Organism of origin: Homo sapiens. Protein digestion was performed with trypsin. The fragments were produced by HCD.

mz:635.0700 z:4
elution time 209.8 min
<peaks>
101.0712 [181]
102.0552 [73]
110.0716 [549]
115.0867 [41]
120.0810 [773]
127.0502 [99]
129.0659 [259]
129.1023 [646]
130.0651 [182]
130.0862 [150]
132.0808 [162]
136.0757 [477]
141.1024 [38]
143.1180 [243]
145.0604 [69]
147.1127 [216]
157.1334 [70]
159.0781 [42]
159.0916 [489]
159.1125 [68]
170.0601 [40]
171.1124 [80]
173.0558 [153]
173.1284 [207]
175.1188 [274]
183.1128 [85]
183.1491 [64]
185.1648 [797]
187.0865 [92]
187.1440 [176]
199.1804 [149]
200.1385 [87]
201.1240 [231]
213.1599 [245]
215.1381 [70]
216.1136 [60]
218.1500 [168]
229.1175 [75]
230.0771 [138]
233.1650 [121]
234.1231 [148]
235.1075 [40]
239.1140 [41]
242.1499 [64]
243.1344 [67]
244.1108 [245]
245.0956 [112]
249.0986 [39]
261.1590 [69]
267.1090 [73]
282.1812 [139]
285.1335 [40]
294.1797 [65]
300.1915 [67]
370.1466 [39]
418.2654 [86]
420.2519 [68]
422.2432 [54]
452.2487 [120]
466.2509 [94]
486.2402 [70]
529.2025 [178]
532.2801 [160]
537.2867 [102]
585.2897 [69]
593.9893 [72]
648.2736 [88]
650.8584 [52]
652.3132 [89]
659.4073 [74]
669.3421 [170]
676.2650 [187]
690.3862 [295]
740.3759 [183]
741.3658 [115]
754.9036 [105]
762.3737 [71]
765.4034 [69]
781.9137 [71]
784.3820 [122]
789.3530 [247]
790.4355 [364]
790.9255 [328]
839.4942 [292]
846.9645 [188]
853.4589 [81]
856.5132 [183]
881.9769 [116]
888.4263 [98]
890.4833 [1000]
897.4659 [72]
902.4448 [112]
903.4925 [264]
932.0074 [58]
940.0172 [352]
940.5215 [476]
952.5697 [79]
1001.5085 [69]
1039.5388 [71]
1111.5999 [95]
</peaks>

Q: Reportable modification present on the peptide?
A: No, there is none to report.

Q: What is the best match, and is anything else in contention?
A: AGDGDGWVSLAELRAWIAHTQQR
Estimated probability: 0.99

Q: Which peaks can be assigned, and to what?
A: 175.1188 is y1 +R; 532.2801 is y4 +TQQ; 669.3421 is y5 +H; 740.3759 is y6 +A; 853.4589 is y7 +I; 1039.5388 is y8 +W; 690.3862 is y11(2+) +LRA; 754.9036 is y12(2+) +E; 790.4355 is y13(2+) +A; 846.9645 is y14(2+) +L; 890.4833 is y15(2+) +S; 593.9893 is y15(3+); 940.0172 is y16(2+) +V; 765.4034 is y20(3+); 129.0659 is b2 +AG; 652.3132 is y5-NH3; 781.9137 is y13-NH3(2+); 881.9769 is y15-NH3(2+); 741.3658 is b15-NH3(2+); 101.0712 is a2; 230.0771 is internal GDG; 282.1812 is internal VSL-H2O; 300.1915 is internal VSL; 102.0552 is immonium E; 110.0716 is immonium H; 159.0916 is immonium W; 940.5215 is y16(2+)+i